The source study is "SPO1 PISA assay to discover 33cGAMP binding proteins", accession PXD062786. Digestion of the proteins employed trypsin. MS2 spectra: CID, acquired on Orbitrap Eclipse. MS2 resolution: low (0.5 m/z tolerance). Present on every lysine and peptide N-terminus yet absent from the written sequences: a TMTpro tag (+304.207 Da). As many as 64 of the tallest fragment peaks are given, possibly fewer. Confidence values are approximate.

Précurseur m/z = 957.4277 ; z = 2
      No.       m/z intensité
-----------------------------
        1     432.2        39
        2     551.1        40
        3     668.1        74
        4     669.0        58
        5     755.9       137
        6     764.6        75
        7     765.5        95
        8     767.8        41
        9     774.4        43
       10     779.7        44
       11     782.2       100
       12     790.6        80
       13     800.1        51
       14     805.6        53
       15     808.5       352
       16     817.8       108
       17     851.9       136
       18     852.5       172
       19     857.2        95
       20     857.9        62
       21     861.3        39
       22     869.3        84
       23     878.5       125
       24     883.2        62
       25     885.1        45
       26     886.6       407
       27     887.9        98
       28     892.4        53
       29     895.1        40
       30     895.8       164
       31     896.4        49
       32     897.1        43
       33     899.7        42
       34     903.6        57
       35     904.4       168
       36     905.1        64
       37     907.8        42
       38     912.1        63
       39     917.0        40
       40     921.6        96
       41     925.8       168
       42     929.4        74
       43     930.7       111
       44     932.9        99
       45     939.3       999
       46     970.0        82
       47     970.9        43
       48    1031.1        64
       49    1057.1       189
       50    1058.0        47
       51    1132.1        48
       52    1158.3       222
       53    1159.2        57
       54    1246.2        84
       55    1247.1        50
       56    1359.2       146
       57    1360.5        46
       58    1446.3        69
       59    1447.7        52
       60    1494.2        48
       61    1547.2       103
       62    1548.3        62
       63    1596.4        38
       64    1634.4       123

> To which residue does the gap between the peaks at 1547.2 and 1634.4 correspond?
Gap of 87.2 observed, consistent with residue mass 87.0 for serine (S).

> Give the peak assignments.
  668.1 b3
  755.9 y8
  782.2 b4
  857.2 y9
  883.2 b5
  970.0 b6
  970.9 b6 isotope
  1031.1 y11
  1057.1 b7
  1058.0 b7 isotope
  1132.1 y12
  1158.3 b8
  1159.2 b8 isotope
  1246.2 y13
  1247.1 y13 isotope
  1359.2 b10
  1446.3 b11
  1494.2 y15
  1547.2 b12
  1548.3 b12 isotope
  1634.4 b13

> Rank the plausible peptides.
DTFNTSSTSNSTSSSS
P(correct): 99%

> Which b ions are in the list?
b3, b4, b5, b6, b7, b8, b10, b11, b12 and b13.

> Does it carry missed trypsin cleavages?
Zero missed sites.

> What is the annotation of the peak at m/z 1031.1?
Peak m/z 1031.1 -> y11: the last 11 residues (SSTSNSTSSSS), charge 1+.